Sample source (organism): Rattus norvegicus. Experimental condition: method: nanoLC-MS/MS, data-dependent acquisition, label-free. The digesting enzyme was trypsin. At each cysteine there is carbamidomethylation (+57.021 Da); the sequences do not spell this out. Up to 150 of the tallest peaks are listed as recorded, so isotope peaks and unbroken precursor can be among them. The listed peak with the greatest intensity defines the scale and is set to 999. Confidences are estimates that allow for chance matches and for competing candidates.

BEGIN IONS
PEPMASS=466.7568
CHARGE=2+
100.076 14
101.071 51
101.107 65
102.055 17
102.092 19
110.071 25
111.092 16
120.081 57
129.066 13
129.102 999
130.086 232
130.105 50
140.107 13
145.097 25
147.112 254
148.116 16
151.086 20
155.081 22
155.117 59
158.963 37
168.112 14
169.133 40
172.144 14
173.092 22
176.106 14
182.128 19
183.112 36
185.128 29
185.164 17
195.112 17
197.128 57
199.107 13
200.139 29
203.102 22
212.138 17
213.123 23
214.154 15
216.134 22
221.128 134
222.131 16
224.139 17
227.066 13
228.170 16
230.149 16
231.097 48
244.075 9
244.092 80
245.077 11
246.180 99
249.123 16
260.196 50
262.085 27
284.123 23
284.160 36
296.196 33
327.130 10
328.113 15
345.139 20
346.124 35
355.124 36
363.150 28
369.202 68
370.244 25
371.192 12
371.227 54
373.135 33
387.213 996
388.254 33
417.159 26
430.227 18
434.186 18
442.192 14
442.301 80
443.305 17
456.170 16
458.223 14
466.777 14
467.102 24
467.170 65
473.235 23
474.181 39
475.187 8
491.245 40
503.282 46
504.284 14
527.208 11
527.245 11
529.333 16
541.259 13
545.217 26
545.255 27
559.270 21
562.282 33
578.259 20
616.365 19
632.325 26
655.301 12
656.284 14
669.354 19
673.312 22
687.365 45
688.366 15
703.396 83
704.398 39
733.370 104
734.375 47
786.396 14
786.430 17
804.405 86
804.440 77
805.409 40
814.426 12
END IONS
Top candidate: QDTLSQLK
How sure: very strong, 99%
Modified residues: none; Chemical formula: C39H69N11O15; Calculated monoisotopic mass: 931.4975 Da; Intensity explained: 38%; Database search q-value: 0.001; Protein: Zygote arrest 1-like (Zar1l, A0A096MJA5); Protein positions: 168-175; Species: Rattus norvegicus; Precursor neutral mass: 931.499 Da; Order not shown by the fragments: none
Peak annotations:
101.071 a1
101.107 immonium K
129.102 y1-H2O
130.086 y1-NH3
130.105 y1-H2O isotope
147.112 y1
148.116 y1 isotope
227.066 b2-NH3
244.092 b2
260.196 y2
327.130 b3-H2O
328.113 b3-NH3
345.139 b3
370.244 y3-H2O
371.227 y3-NH3
388.254 y3
430.227 a4
458.223 b4
527.245 b5-H2O
545.255 b5
655.301 b6-H2O
656.284 b6-NH3
673.312 b6
786.396 b7
786.430 y7-H2O
804.440 y7